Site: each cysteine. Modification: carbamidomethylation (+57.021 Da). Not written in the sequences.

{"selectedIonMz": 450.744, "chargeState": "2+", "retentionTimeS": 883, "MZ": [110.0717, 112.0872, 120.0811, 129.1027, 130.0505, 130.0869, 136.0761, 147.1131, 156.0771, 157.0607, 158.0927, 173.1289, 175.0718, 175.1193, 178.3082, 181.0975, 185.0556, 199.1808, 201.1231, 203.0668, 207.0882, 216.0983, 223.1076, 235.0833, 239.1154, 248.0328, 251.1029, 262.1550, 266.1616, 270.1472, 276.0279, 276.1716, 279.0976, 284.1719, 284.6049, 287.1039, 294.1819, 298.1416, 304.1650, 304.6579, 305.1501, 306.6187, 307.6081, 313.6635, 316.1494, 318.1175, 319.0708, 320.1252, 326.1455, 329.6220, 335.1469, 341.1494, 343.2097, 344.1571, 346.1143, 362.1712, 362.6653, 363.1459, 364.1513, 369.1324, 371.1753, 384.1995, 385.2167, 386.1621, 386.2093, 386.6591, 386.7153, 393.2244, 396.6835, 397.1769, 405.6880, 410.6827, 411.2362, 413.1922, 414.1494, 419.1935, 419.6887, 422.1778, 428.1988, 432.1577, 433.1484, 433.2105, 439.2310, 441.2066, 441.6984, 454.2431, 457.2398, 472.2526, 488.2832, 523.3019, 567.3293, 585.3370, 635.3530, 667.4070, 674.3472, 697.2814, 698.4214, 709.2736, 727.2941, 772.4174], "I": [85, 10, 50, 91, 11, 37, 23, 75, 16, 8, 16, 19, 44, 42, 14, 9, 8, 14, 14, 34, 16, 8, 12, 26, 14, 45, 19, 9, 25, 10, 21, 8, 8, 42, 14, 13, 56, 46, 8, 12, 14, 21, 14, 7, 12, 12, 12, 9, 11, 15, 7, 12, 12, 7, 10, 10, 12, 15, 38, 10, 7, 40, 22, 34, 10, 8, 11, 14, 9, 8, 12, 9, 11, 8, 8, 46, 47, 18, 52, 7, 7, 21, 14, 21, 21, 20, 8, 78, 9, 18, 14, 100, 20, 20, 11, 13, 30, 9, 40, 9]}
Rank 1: DSLLSTHK (prob. 0.99)
Modifications: none
Formula: C38H65N11O14
Bonds covered: 6 of 7
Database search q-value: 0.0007
Order not shown by the fragments: D1-S2
Fragment ions: 585.3370: y5, 129.1027: y1-18, 110.0717: Imm-H, 472.2526: y4, 147.1131: y1, 298.1416: b3-18, 175.0718: a2, 284.1719: y2, 130.0869: y1-17, 203.0668: b2, 698.4214: y6, 266.1616: y2-18, 385.2167: y3, 454.2431: y4-18, 567.3293: y5-18, 439.2310: int LSTH, 316.1494: b3, 326.1455: int STH, 185.0556: b2-18

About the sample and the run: Protease for the digest: trypsin. Tandem mass spectra were obtained on Orbitrap Fusion Lumos by means of HCD fragmentation.